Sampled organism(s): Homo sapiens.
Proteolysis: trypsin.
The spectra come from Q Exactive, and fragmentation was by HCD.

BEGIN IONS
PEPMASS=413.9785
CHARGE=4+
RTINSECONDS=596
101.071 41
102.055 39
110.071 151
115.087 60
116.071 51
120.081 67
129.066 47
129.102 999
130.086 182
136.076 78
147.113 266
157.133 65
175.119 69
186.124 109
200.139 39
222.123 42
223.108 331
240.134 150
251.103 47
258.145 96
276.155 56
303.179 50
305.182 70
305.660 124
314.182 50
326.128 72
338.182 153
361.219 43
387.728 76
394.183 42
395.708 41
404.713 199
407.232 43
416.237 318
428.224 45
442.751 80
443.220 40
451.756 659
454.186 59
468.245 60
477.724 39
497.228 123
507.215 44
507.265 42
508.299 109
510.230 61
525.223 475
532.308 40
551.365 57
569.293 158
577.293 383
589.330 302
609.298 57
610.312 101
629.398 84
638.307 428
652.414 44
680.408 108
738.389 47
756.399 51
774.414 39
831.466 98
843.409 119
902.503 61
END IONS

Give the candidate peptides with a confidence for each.
MGHAGAIIAGGKGGAKEK
Estimated probability: 0.99

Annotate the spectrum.
101.071 internal AG-CO; 102.055 imm(E); 110.071 imm(H); 129.066 internal AG; 129.102 y1-H2O; 130.086 y1-NH3; 147.113 y1; 186.124 internal GK; 200.139 internal AK; 258.145 y2-H2O; 276.155 y2; 314.182 internal AGGK; 326.128 b3; 387.728 y8++; 407.232 y9-H2O++; 416.237 y9++; 442.751 y10-H2O++; 451.756 y10++; 454.186 b5; 497.228 a6; 507.215 b6-H2O; 508.299 y11++; 525.223 b6; 532.308 y5; 589.330 y6; 610.312 a7; 638.307 b7; 831.466 y9; 902.503 y10